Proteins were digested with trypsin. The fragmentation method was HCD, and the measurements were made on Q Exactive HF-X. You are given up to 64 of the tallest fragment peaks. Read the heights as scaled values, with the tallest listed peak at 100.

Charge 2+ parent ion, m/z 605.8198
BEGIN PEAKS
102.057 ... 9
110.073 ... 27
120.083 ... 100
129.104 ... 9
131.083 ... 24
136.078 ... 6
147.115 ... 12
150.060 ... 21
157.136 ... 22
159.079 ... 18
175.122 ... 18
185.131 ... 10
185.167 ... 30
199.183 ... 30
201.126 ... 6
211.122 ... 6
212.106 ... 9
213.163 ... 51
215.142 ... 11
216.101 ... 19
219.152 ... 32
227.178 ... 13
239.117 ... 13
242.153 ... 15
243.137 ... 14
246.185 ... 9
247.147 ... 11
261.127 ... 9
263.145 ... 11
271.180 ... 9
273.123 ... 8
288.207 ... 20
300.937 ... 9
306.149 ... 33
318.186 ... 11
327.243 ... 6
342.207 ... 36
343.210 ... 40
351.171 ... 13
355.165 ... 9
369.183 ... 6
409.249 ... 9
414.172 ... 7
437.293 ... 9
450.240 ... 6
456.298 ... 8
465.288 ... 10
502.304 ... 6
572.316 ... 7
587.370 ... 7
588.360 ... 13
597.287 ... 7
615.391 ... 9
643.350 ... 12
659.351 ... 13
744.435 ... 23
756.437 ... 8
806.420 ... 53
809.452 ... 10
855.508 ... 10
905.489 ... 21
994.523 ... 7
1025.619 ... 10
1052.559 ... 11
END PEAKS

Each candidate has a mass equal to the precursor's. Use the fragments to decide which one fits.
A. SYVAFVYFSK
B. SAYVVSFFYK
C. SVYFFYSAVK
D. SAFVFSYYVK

Option D. Per candidate, the matched b and y ions number 2 for A, 3 for B, 2 for C and 10 for D.

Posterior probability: 99%
Assignments: 120.08 F immonium; 129.10 y1-18; 131.08 a2; 136.08 Y immonium; 147.12 y1; 159.08 b2; 246.19 y2; 306.15 b3; 318.19 AFV internal; 409.25 y3; 414.17 SYY internal; 572.32 y4; 659.35 y5; 806.42 y6; 905.49 y7; 1052.56 y8